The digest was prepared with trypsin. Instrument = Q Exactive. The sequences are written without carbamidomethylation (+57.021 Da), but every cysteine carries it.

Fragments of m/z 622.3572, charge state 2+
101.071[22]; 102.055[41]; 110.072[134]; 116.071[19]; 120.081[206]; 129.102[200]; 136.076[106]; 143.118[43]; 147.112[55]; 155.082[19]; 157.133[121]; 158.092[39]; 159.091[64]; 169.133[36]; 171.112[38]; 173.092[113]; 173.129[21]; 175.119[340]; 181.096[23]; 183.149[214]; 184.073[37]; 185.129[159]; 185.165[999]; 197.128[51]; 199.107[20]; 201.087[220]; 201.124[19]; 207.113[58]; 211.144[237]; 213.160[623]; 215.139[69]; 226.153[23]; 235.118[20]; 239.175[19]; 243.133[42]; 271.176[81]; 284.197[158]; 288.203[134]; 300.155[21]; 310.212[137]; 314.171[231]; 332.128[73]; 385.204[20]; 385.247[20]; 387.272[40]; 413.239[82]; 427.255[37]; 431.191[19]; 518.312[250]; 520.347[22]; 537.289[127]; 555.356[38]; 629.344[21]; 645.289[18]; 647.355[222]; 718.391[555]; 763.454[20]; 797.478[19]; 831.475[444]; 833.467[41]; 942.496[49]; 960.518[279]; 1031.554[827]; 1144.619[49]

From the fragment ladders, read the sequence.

Precursor neutral mass is 1242.700 Da (m/z 622.3572, charge state 2+).

y series from the C-terminal end, starting value H2O + H+ (19.018):
y1 175.119: +156.101 = R
y2 288.203: +113.084 = L/I
y3 387.272: +99.069 = V
y4 518.312: +131.040 = M
y5 647.355: +129.043 = E
y6 718.391: +71.036 = A
y7 831.475: +113.084 = L/I
y8 960.518: +129.043 = E
y9 1031.554: +71.036 = A
MH+ exceeds the last y ion by 212.15, corresponding to a gap that could be L/I + V

With a proton (1.007) as the starting point, the b ladder from the N-terminus reads:
b2 213.160: +212.153 = a gap that could be L/I + V
b3 284.197: +71.037 = A
b4 413.239: +129.042 = E

Sequence with mass gaps: {212.153}AELAEMVLR. Mass does not tell L from I, so L stands for either.

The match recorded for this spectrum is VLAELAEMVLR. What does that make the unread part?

212.153: VL, 212.152 by calculation
Whole peptide: calculated 1242.701 Da, measured 1242.700.

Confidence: 0.99
Peak identities: {"175.119": "y1 +R", "288.203": "y2 +L", "387.272": "y3 +V", "518.312": "y4 +M", "647.355": "y5 +E", "718.391": "y6 +A", "831.475": "y7 +L", "960.518": "y8 +E", "1031.554": "y9 +A", "213.160": "b2 +VL", "284.197": "b3 +A", "413.239": "b4 +E", "158.092": "y1-NH3", "271.176": "y2-NH3", "629.344": "y5-H2O", "185.165": "a2", "385.247": "a4", "157.133": "internal LA-CO", "173.092": "internal AE-CO", "185.129": "internal LA", "201.087": "internal AE", "215.139": "internal EL-CO", "243.133": "internal EL", "314.171": "internal LAE", "332.128": "internal AEM", "427.255": "internal LAEL", "102.055": "E immonium"}